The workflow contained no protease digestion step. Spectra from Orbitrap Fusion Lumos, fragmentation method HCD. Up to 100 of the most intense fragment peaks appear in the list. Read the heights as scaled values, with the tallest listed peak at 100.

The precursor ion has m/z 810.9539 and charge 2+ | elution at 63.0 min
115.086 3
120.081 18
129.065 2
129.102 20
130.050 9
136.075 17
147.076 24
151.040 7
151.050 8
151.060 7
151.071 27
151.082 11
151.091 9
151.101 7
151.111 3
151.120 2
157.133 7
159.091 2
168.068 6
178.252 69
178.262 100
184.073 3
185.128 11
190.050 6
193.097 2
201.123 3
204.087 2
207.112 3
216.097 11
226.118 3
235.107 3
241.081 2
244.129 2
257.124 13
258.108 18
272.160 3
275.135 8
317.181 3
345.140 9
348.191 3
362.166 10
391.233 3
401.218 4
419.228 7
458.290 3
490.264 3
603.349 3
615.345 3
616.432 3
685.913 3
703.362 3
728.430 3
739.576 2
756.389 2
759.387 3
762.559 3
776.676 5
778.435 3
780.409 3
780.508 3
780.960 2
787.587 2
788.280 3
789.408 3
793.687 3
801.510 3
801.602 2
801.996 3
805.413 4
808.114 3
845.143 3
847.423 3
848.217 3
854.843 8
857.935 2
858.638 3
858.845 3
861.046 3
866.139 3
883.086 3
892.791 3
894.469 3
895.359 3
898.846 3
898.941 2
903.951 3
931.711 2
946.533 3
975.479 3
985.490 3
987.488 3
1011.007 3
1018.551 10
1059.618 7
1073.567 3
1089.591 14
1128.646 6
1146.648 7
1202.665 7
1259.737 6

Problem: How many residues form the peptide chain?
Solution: Residue count: 15.

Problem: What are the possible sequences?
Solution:
  LASFLATKNLSLSQQ | 99%

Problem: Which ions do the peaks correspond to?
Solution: 147.076 y1 | 275.135 y2 | 362.166 y3 | 789.408 y7 | 1018.551 y9 | 1089.591 y10 | 1202.665 y11 | 185.128 b2 | 272.160 b3 | 419.228 b4 | 603.349 b6 | 946.533 b9 | 1059.618 b10 | 1146.648 b11 | 1259.737 b12 | 129.065 y1-H2O | 130.050 y1-NH3 | 257.124 y2-H2O | 258.108 y2-NH3 | 345.140 y3-NH3 | 401.218 b4-H2O | 1128.646 b11-H2O | 157.133 a2 | 391.233 a4 | 348.191 int(SFL) | 120.081 Imm-F

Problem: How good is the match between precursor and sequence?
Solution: m/z (calc) = 810.9514; error = +3.1 ppm.

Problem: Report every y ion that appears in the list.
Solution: y1, y2, y3, y7, y9, y10 and y11.

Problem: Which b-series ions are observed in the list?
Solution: b2, b3, b4, b6, b9, b10, b11 and b12.

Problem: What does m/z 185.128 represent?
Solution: The ion b2 accounts for m/z 185.128: the first 2 residues (LA), charge 1+.